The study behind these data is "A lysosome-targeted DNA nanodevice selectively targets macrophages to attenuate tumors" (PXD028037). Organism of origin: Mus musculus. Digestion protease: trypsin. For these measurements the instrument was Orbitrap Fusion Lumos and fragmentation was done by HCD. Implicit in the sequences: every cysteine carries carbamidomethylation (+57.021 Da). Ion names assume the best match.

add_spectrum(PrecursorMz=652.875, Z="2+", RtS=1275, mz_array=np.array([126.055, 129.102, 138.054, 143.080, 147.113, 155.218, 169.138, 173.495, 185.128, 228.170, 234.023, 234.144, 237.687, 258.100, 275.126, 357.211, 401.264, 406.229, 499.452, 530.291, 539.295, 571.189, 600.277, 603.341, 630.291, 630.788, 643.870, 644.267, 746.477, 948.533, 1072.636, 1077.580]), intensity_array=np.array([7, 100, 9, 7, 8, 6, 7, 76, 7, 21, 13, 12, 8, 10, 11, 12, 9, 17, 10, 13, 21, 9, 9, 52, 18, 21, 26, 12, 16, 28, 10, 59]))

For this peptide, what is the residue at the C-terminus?
K, lysine.

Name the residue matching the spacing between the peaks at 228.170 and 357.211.
Gap of 129.041 observed, consistent with residue mass 129.043 for glutamate (E).

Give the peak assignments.
y1 = 147.113; y2 = 234.144; y4 = 406.229; y7 = 746.477; y9 = 948.533; y10 = 1077.580; y10^2+ = 539.295; y11^2+ = 603.341; b2 = 228.170; b3 = 357.211; y1-H2O = 129.102; y10-H2O^2+ = 530.291; precursor-H2O^2+ = 643.870

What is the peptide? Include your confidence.
VKESDKLVATSK (99%)

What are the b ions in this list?
b2 and b3.

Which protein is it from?
Sorting nexin-9 (Snx9, Q91VH2), residues 517 to 528.

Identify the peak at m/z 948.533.
m/z 948.533 = y9; the last 9 residues (SDKLVATSK), charge 1+.

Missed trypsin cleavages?
The enzyme failed to cut after K2 and K6, giving a count of 2.